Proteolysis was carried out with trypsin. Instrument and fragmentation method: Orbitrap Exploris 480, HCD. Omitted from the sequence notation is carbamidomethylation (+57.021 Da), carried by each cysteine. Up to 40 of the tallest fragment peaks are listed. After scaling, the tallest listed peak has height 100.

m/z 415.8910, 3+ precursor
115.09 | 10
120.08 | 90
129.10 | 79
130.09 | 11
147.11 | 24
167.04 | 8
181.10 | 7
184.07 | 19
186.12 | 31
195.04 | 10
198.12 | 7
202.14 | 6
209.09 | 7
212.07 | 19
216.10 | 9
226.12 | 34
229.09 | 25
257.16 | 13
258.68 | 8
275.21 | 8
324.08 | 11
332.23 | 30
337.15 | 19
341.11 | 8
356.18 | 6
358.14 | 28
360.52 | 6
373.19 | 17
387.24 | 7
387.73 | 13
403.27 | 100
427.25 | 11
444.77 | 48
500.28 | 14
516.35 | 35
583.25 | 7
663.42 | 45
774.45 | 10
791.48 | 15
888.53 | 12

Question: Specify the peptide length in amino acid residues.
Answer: A total of 11 residues.

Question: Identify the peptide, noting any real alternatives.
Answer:
1) NNEPQFLAGKK	99%

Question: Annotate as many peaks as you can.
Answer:
120.08 F immonium
129.10 y1-H2O
130.09 y1-NH3
147.11 y1
186.12 int(GK)
198.12 int(PQ-CO)
202.14 y4²⁺
212.07 b2-NH3
226.12 int(PQ)
229.09 b2
257.16 int(AGK)
258.68 y5²⁺
275.21 y2
332.23 y3
341.11 b3-NH3
358.14 b3
373.19 int(PQF)
387.73 y7-NH3²⁺
403.27 y4
444.77 y8²⁺
500.28 y9-H2O²⁺
516.35 y5
583.25 b5
663.42 y6
774.45 y7-NH3
791.48 y7
888.53 y8

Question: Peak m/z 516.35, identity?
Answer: The peak at m/z 516.35 is the ion y5, which here means the last 5 residues (LAGKK), charge 1+.

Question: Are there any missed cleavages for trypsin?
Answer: 1, C-terminal to K10.

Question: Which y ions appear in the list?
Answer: y1, y2, y3, y4, y5, y6, y7 and y8.

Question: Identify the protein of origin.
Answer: Cupin type-1 domain-containing protein (HID58_056480, A0ABQ8APP6, Brassica napus), residues 406 to 416 (not unique: other genes encoding it, 2).